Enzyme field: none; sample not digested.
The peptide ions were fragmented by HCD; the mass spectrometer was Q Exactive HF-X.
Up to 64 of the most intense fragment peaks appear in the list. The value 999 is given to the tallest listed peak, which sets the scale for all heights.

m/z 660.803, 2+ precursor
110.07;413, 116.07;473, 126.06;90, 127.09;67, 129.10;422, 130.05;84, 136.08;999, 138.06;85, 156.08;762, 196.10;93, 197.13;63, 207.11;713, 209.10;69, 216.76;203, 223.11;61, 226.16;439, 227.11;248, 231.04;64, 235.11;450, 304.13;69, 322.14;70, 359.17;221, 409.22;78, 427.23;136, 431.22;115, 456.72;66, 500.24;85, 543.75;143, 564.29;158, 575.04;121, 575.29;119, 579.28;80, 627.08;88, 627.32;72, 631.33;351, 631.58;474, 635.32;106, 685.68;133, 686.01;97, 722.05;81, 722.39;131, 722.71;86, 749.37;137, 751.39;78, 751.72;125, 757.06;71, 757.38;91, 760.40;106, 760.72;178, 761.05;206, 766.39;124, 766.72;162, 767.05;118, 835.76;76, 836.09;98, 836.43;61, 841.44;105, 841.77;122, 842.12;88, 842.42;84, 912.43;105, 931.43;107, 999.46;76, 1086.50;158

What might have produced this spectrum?
YASSYNAHSIAH
Posterior probability: 99%

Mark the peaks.
Imm-Y (136.08), y1 (156.08), a2 (207.11), b2 (235.11), Imm-H (110.07), y2 (227.11), y5 (564.29), y10 (1086.50), y10²⁺ (543.75), y7 (749.37), y4 (427.23), y6 (635.32), y8 (912.43), y9²⁺ (500.24), y11²⁺ (579.28), y4-H2O (409.22), y9 (999.46), b3 (322.14), y2-H2O (209.10), b3-H2O (304.13), y8²⁺ (456.72)

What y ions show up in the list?
y1, y2, y4, y5, y6, y7, y8, y9, y10 and y11.

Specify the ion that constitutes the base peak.
That peak, m/z 136.08, is Imm-Y: the immonium ion of tyrosine.

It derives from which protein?
Cuticle protein 16.5 (HERILL_LOCUS5705, A0A7R8UL81), residues 53 to 64; number of other genes with the same peptide: 3.

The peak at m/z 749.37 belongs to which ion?
The peak at m/z 749.37 comes from y7, that is, the last 7 residues (NAHSIAH), charge 1+.